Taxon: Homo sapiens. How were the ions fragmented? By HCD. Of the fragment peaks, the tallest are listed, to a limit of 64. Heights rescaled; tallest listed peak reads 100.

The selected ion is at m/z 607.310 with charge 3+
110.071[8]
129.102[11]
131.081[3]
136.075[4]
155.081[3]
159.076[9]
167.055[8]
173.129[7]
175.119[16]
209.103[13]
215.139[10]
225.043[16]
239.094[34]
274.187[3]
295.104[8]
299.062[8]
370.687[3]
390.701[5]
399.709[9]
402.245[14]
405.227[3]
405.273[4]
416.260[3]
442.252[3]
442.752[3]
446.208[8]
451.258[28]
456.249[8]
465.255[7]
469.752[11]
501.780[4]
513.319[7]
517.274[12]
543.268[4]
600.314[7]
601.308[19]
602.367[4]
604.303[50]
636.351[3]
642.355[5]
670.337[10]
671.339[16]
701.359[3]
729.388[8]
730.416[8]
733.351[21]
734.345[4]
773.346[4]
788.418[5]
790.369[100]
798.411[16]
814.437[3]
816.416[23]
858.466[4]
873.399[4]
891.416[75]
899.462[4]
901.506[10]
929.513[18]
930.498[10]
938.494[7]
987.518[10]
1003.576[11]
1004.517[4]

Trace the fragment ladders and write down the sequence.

The precursor ion (m/z 607.310, charge 3+) has a neutral mass of 1818.908 Da.

The y ions, taken from the C-terminus, build up from water plus a proton (19.018):
y1 175.119: +156.101 = R
y2 274.187: +99.068 = V
y3 402.245: +128.058 = Q
y4 517.274: +115.029 = D
y5 604.303: +87.029 = S
y6 733.351: +129.048 = E
y7 790.369: +57.018 = G
y8 891.416: +101.047 = T
y9 1004.517: +113.101 = L/I
Between the last y ion and the whole peptide (MH+): 815.40 = an unassigned stretch

b ions, from the N-terminus, starting at a proton (1.007):
b? 642.355: +641.348 = an unassigned stretch
b? 729.388: +87.033 = S
b? 816.416: +87.028 = S

What the steps support is <gap 641.348>SSLTGESDQVR; they leave the rest open. Each L may be isoleucine.

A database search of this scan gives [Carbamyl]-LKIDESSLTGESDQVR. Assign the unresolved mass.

The gap of 641.348 is [Carbamyl]-LKIDE, calculated 641.338.
Peptide mass: 1818.896 Da (calculated).

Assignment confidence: 0.90
Assignments:
- a1+, 129.102
- internal-TG-CO, 131.081
- internal-TG, 159.076
- y1+, 175.119
- internal-LT, 215.139
- y2+, 274.187
- b7-H2O++, 399.709
- y3+, 402.245
- y8++, 446.208
- b8-H2O++, 456.249
- b8++, 465.255
- y4+, 517.274
- precursor-H2O+++, 601.308
- y5+, 604.303
- b5+, 642.355
- b6+, 729.388
- y6+, 733.351
- y7-NH3+, 773.346
- a7+, 788.418
- y7+, 790.369
- b7-H2O+, 798.411
- b7+, 816.416
- y8-H2O+, 873.399
- y8+, 891.416
- y9+, 1004.517